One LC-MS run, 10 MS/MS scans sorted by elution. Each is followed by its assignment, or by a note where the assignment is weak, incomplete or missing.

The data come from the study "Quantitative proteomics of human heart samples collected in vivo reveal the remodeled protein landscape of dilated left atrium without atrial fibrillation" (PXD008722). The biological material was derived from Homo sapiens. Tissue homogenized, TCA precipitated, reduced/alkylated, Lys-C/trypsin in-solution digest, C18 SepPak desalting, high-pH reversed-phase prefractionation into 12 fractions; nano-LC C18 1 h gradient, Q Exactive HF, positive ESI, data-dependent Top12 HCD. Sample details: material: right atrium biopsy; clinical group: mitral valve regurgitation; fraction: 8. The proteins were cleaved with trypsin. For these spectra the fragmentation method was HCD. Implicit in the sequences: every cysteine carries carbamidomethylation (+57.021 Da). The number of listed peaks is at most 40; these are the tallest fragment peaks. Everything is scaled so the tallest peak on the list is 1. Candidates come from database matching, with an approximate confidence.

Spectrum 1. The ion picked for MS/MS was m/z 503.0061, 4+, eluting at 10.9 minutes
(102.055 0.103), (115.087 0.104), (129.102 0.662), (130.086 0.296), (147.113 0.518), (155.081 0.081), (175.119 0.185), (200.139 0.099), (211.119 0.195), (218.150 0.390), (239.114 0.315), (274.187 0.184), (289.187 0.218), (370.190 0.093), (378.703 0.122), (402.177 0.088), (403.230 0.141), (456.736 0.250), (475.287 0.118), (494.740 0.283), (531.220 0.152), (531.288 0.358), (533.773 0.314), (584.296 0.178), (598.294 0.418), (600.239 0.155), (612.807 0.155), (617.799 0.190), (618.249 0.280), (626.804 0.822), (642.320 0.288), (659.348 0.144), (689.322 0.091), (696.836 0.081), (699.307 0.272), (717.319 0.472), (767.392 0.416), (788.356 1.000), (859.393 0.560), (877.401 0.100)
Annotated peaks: [(102.055, "imm(E)"), (175.119, "y1"), (274.187, "y2"), (370.190, "y6-NH3++"), (378.703, "y6++"), (403.230, "y3"), (456.736, "b9++"), (531.288, "y4"), (533.773, "b11++"), (598.294, "b12++"), (617.799, "b13-H2O++"), (626.804, "b13++"), (642.320, "y5-NH3"), (659.348, "y5"), (859.393, "b17-NH3++")]
Likeliest peptide: SRGPAGRTEPGEGPQQEVR via the M+1 peak [high]
Elemental formula: C81H134N30O30
Neutral mass: 2007.995 Da (M+1 peak)

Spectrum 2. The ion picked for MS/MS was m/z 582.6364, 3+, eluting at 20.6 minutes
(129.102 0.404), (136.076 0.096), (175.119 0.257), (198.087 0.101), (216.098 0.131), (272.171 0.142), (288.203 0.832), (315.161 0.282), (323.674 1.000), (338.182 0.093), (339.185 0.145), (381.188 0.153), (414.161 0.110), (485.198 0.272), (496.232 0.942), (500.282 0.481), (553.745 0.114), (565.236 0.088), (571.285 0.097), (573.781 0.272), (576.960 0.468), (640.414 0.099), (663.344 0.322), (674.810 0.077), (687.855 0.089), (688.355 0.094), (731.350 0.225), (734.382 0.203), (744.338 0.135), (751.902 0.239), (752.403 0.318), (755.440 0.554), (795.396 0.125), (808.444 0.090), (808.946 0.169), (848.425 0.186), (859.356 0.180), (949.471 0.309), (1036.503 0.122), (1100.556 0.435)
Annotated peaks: [(175.119, "y1"), (272.171, "y2"), (315.161, "y4-NH3++"), (323.674, "y4++"), (381.188, "y5++"), (496.232, "y7++"), (553.745, "y8++"), (576.960, "parent-NH3+++"), (640.414, "b5"), (674.810, "y10++"), (731.350, "y11++"), (744.338, "y5-NH3"), (755.440, "b6"), (1100.556, "b9")]
Likeliest peptide: KRLIEDTEDW[Dioxidation]RPR [fairly high]
Elemental formula: C74H120N24O25
Mass error: +1.0 ppm
Neutral mass: 1744.887 Da

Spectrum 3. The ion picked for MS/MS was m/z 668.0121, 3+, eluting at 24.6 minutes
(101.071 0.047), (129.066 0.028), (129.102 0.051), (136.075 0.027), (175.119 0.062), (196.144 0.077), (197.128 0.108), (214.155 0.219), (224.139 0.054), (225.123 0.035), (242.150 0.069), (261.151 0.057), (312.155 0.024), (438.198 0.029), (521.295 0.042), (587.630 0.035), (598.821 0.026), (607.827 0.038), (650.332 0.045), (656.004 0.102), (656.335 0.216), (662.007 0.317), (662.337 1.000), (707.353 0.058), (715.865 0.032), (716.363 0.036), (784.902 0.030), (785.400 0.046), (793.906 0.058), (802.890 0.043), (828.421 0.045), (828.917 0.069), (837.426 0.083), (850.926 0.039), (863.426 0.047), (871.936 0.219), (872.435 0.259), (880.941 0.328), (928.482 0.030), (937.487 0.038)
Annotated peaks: [(101.071, "a1"), (175.119, "y1"), (214.155, "a2"), (224.139, "b2-H2O"), (225.123, "b2-NH3"), (242.150, "b2"), (261.151, "y3++"), (312.155, "b3-NH3"), (521.295, "y3"), (587.630, "y15+++"), (598.821, "y9-H2O++"), (607.827, "y9++"), (662.007, "parent-H2O+++"), (662.337, "parent-NH3+++"), (707.353, "y5"), (715.865, "y11++"), (716.363, "y11++ isotope"), (784.902, "y13-H2O++"), (785.400, "y13-NH3++"), (793.906, "y13++"), (828.421, "y14-H2O++"), (828.917, "y14-NH3++"), (837.426, "y14++"), (871.936, "y15-H2O++"), (872.435, "y15-NH3++"), (880.941, "y15++"), (928.482, "y16-H2O++"), (937.487, "y16++")]
Likeliest peptide: QLSSGVSEIRHTADRW[Trp->Kynurenin]R [fairly high]
Elemental formula: C83H136N30O28
Mass error: +0.2 ppm
Neutral mass: 2001.014 Da

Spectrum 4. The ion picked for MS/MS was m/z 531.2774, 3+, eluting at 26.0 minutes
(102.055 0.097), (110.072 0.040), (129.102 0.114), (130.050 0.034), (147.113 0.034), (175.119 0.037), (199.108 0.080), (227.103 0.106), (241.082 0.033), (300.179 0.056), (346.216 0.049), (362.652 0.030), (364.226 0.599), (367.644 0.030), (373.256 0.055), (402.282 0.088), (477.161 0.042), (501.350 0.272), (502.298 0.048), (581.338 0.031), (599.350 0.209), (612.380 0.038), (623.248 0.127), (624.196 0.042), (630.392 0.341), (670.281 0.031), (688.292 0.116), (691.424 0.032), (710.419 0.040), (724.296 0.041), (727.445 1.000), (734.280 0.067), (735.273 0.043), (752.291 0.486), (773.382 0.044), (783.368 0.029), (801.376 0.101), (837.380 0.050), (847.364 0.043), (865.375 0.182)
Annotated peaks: [(102.055, "imm(E)"), (129.102, "y1-H2O"), (147.113, "y1"), (199.108, "int(PE-CO)"), (227.103, "int(PE)"), (364.226, "y6++"), (367.644, "b5-H2O++"), (402.282, "y3"), (477.161, "int(W[Dioxidation]EE)"), (501.350, "y4"), (581.338, "int(PEVVR)"), (612.380, "y5-H2O"), (623.248, "b4"), (624.196, "int(M[Oxidation]W[Dioxidation]EE)"), (630.392, "y5"), (688.292, "b5-CH4SO"), (710.419, "y6-NH3"), (724.296, "a5"), (727.445, "y6"), (734.280, "b5-H2O"), (752.291, "b5"), (801.376, "b6-CH4SO"), (837.380, "a6"), (847.364, "b6-H2O"), (865.375, "b6")]
Likeliest peptide: KM[Oxidation]W[Dioxidation]EELPEVVRK [fairly high]
Elemental formula: C70H114N18O22S
Mass error: +1.8 ppm
Neutral mass: 1590.810 Da

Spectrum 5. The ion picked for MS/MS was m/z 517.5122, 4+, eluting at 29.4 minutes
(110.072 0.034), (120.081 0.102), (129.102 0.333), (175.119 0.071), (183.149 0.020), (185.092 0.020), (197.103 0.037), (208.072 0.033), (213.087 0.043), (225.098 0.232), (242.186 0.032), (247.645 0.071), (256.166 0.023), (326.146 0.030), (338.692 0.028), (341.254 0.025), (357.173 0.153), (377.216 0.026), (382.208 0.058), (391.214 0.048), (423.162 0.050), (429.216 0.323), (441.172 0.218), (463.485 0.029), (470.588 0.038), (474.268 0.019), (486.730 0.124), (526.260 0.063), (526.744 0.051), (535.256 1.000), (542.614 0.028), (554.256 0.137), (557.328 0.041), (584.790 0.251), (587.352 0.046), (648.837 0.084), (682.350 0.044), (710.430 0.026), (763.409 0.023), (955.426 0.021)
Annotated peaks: none
Likeliest peptide: no reliable match
Neutral mass: 2066.020 Da

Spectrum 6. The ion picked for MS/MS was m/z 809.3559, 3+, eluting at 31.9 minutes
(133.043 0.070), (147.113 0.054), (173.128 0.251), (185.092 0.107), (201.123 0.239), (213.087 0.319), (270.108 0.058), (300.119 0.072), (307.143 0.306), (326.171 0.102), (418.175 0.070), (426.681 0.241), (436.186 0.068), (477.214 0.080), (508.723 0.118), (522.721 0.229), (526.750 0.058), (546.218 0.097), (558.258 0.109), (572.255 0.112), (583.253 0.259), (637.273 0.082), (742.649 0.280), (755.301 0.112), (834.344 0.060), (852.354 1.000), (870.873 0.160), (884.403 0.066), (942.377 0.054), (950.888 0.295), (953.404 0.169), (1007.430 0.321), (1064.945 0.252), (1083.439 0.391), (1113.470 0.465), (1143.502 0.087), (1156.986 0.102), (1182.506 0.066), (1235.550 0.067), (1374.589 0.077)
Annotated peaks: none
Likeliest peptide: unidentified
Neutral mass: 2425.046 Da

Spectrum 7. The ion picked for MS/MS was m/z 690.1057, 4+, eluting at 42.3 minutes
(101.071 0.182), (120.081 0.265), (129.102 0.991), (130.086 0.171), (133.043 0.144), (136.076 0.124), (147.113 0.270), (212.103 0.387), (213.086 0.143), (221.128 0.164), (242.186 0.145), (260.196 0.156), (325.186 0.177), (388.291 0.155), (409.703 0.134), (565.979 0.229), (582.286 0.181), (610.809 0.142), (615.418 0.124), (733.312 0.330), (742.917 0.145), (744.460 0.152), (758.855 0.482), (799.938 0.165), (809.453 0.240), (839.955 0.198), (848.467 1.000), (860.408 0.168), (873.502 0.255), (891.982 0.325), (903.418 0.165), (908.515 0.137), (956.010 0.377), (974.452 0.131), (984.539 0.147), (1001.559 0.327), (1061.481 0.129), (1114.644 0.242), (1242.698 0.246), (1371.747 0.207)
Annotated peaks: [(101.071, "imm(Q)"), (129.102, "y1-H2O"), (130.086, "y1-NH3"), (133.043, "imm(C(cam))"), (147.113, "y1"), (212.103, "int(PN)"), (242.186, "b2"), (260.196, "y2"), (325.186, "int(PNL)"), (388.291, "y3"), (565.979, "y14+++"), (582.286, "int(PNLEQ)"), (615.418, "y5"), (733.312, "b6"), (742.917, "y12++"), (744.460, "y6"), (799.938, "y13++"), (839.955, "y14-NH3++"), (848.467, "y14++"), (873.502, "y7"), (891.982, "y15++"), (903.418, "b8"), (956.010, "y17++"), (974.452, "b9"), (984.539, "y8-NH3"), (1001.559, "y8"), (1061.481, "b10"), (1114.644, "y9"), (1242.698, "y10"), (1371.747, "y11")]
Likeliest peptide: LKNCGCLGASPNLEQLQEENLKLK via the M+1 peak [high]
Elemental formula: C116H198N34O39S2
Neutral mass: 2756.394 Da (M+1 peak)

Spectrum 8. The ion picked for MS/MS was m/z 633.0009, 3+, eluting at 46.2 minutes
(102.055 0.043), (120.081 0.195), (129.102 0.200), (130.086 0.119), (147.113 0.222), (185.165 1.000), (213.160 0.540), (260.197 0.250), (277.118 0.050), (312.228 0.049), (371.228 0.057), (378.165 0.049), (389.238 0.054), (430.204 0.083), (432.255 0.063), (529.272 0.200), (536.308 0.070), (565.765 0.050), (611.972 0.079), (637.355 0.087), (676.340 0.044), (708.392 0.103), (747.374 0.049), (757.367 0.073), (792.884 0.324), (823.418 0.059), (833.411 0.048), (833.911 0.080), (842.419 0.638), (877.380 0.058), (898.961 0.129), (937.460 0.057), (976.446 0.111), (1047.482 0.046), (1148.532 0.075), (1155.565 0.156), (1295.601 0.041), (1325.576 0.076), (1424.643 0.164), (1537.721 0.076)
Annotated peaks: [(102.055, "imm(E)"), (120.081, "imm(F)"), (129.102, "y1-H2O"), (130.086, "y1-NH3"), (147.113, "y1"), (185.165, "a2"), (213.160, "b2"), (260.197, "y2"), (277.118, "int(FE)"), (312.228, "b3"), (371.228, "y3-H2O"), (378.165, "int(TFE)"), (389.238, "y3"), (430.204, "int(ASRN[Deamidated])"), (536.308, "y4"), (637.355, "y5"), (708.392, "y6"), (757.367, "y13++"), (792.884, "y14++"), (823.418, "y7"), (833.411, "y15-H2O++"), (833.911, "y15-NH3++"), (842.419, "y15++"), (898.961, "y16++"), (937.460, "y8"), (1155.565, "y10")]
Likeliest peptide: VLVASRN[Deamidated]FANDATFEIK via the M+1 peak [fairly high]
Elemental formula: C85H134N22O27
Neutral mass: 1895.981 Da (M+1 peak)

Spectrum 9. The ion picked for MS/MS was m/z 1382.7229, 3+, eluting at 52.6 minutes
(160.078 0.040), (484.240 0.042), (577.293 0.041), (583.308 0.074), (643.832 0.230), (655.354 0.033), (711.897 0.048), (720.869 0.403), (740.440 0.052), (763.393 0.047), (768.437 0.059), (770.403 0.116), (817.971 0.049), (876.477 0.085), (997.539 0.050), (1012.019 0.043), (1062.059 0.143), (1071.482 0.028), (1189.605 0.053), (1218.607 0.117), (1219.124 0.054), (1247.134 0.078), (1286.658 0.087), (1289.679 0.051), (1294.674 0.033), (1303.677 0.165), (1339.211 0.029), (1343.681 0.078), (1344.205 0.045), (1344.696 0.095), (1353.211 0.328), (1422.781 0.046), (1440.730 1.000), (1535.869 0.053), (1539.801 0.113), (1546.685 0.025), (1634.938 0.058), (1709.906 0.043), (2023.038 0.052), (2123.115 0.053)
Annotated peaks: [(484.240, "int(PSEGI)"), (577.293, "y5"), (583.308, "int(PSEGIV)"), (643.832, "y12++"), (655.354, "b12++"), (711.897, "b13++"), (720.869, "y14++"), (740.440, "b7"), (763.393, "y7"), (768.437, "b14++"), (770.403, "y15++"), (817.971, "b15++"), (876.477, "y8"), (997.539, "b18++"), (1012.019, "y20++"), (1062.059, "b19++"), (1189.605, "y11"), (1247.134, "b23++"), (1286.658, "y12"), (1294.674, "b24-H2O++"), (1303.677, "b24++"), (1343.681, "y13"), (1344.205, "b25-H2O++"), (1344.696, "b25-NH3++"), (1353.211, "b25++"), (1422.781, "b13"), (1440.730, "y14"), (1535.869, "b14"), (1539.801, "y15"), (1634.938, "b15"), (1709.906, "y17"), (2023.038, "y20"), (2123.115, "b19")]
Likeliest peptide: LKSRPSAPWTGQIIVTEEEPSEGIVPGPPTDLSVTEATR via the M+1 peak [fairly high]
Elemental formula: C182H294N48O62
Neutral mass: 4145.147 Da (M+1 peak)

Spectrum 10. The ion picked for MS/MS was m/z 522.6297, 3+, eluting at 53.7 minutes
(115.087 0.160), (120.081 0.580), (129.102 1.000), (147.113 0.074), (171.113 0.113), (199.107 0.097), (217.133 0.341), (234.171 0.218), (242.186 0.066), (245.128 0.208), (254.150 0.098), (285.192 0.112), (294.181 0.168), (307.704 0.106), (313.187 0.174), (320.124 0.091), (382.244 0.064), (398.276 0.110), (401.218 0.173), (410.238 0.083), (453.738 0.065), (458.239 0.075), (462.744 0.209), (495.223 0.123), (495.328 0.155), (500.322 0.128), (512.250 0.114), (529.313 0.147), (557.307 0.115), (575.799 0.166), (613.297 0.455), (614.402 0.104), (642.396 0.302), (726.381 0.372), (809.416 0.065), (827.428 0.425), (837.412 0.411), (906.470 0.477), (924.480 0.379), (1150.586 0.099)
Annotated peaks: [(120.081, "imm(F)"), (129.102, "y1-H2O"), (147.113, "y1"), (171.113, "int(PT-CO)"), (199.107, "int(PT)"), (217.133, "int(PF-CO)"), (242.186, "b2"), (245.128, "int(PF)"), (254.150, "int(GVP)"), (285.192, "int(KGV)"), (294.181, "y2"), (313.187, "b6-NH3++"), (320.124, "int(TW[Dioxidation])"), (382.244, "int(KGVP)"), (398.276, "b4"), (401.218, "int(GVPF)"), (453.738, "y7-H2O++"), (462.744, "y7++"), (495.223, "y3-NH3"), (495.328, "b5"), (512.250, "y3"), (575.799, "y9-H2O++"), (613.297, "y4"), (614.402, "a6"), (642.396, "b6"), (726.381, "y5"), (809.416, "y6-H2O"), (827.428, "y6"), (906.470, "y7-H2O"), (924.480, "y7"), (1150.586, "y9-H2O")]
Likeliest peptide: IKGVPFPTLTW[Dioxidation]FK [fairly high]
Elemental formula: C78H116N16O18
Mass error: +1.2 ppm
Neutral mass: 1564.867 Da